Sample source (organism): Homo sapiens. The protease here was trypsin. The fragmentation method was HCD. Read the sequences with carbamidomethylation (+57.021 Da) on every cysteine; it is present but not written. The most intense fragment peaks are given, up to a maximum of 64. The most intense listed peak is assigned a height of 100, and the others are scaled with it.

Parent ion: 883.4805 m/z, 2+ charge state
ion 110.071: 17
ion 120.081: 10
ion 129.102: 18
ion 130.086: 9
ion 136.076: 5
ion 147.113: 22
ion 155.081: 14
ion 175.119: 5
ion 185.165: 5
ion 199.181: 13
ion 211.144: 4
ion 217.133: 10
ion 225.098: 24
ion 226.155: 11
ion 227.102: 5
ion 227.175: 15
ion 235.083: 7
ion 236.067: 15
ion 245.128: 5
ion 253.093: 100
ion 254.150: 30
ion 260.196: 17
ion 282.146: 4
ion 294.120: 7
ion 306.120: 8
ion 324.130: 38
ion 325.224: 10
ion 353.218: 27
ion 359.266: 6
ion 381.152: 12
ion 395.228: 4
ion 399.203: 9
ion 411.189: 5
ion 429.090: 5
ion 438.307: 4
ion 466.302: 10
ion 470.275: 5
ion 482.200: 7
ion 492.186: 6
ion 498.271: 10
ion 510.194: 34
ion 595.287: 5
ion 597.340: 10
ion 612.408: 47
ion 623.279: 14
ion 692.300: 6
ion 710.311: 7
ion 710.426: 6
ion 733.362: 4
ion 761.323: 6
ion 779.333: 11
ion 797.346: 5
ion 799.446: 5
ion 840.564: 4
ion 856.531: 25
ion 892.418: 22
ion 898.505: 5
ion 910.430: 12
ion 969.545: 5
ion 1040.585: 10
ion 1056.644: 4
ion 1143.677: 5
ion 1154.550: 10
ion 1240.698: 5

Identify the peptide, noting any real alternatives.
DHAGEISSLPFPGVVLK (0.99)

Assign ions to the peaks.
147.113 → y1
260.196 → y2
359.266 → y3
612.408 → y6
856.531 → y8
1056.644 → y10
1143.677 → y11
253.093 → b2
324.130 → b3
381.152 → b4
510.194 → b5
623.279 → b6
710.311 → b7
797.346 → b8
910.430 → b9
1154.550 → b11
129.102 → y1-H2O
130.086 → y1-NH3
235.083 → b2-H2O
306.120 → b3-H2O
492.186 → b5-H2O
692.300 → b7-H2O
779.333 → b8-H2O
892.418 → b9-H2O
225.098 → a2
482.200 → a5
595.287 → a6
155.081 → int. PG
211.144 → int. LP
217.133 → int. PF-CO
245.128 → int. PF
254.150 → int. PGV
353.218 → int. PGVV
399.203 → int. PFPG
466.302 → int. PGVVL
498.271 → int. PFPGV
597.340 → int. PFPGVV
110.071 → immonium H
120.081 → immonium F

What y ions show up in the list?
y1, y2, y3, y6, y8, y10 and y11.

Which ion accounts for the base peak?
At m/z 253.093: b2, corresponding to the first 2 residues (DH), charge 1+.